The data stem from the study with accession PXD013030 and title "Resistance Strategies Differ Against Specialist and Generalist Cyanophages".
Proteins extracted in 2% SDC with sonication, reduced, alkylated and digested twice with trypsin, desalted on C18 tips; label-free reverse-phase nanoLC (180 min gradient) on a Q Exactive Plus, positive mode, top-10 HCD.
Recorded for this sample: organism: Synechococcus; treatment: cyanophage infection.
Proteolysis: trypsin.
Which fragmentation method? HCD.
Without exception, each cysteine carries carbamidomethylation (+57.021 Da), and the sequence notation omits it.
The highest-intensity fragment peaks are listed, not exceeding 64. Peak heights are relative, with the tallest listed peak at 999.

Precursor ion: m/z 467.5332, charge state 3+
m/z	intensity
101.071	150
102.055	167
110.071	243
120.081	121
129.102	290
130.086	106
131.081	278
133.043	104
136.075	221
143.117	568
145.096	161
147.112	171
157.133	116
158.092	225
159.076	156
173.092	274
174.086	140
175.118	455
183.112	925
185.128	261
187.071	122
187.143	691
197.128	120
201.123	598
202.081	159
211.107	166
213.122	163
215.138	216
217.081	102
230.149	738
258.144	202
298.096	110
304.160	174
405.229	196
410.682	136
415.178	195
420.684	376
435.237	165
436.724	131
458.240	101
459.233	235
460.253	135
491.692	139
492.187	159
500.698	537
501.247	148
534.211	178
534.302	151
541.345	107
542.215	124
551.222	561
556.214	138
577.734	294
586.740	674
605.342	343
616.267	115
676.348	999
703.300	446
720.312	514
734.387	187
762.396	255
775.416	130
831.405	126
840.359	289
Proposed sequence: EVATCHSDYYR
Probability correct: 0.99
Alternatives: none in contention
Formula: C59H85N17O21S
Monoisotopic mass: 1399.5827 Da
Mass error: -3.5 ppm
Matched intensity: 36%
Backbone bonds with an ion: 8 of 10
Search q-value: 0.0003
Observed mass: 1399.578 Da
Order not shown by the fragments: E1-V2
Peak annotations: {"a1": 102.055, "immonium H": 110.071, "immonium C(cam)": 133.043, "immonium Y": 136.075, "y1-NH3": 158.092, "y1": 175.118, "a2": 201.123, "b2-H2O": 211.107, "y6(2+)": 420.684, "y7-H2O(2+)": 491.692, "y7-NH3(2+)": 492.187, "y7(2+)": 500.698, "y3": 501.247, "y8-H2O(2+)": 542.215, "y8(2+)": 551.222, "y9-H2O(2+)": 577.734, "y9(2+)": 586.740, "y4": 616.267, "y5": 703.300, "y6": 840.359}